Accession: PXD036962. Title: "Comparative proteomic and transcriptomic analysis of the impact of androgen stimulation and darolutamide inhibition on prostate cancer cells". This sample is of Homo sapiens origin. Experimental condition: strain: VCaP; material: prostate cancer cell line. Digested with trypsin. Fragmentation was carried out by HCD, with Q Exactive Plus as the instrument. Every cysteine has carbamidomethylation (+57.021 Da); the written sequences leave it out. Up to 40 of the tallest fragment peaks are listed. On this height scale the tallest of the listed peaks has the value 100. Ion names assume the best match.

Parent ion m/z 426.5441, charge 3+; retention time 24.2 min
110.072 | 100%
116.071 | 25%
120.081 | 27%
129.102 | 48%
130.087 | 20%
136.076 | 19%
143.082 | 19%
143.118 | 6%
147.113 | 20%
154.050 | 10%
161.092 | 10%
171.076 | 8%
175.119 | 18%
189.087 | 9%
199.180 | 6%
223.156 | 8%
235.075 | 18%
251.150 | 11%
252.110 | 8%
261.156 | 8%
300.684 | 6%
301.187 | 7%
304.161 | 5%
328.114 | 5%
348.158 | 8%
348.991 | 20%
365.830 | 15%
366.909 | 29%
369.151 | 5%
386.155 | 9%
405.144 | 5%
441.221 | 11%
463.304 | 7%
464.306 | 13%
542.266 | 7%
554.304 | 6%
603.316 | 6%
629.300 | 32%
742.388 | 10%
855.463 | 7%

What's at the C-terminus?
K, lysine.

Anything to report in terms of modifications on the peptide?
Yes, namely oxidation on M4.

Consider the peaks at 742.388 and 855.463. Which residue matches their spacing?
The step is 113.075; leucine or isoleucine (L/I) has residue mass 113.084 and matches it.

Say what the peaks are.
147.113 → y1 +K
261.156 → y2 +N
542.266 → y5 +SGH
629.300 → y6 +S
742.388 → y7 +I
855.463 → y8 +L
189.087 → b2 +ST
129.102 → y1-H2O
130.087 → y1-NH3
171.076 → b2-H2O
405.144 → b4-H2O
161.092 → a2
348.158 → SM(+15.99)L internal
369.151 → SSGH internal
110.072 → imm. H

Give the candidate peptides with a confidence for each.
STSM(+15.99)LISSGHNK
Reliability: secure

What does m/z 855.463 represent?
m/z: 855.463 | Ion: y8 | Description: the last 8 residues (LISSGHNK), charge 1+

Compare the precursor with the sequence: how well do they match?
Using the theoretical m/z of 426.5433, one obtains an error of +1.8 ppm.

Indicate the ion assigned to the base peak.
The ion observed at m/z 110.072 is imm. H. It represents the immonium ion of histidine.

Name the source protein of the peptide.
DmX-like protein 1 (DMXL1, Q9Y485), residues 572 to 583.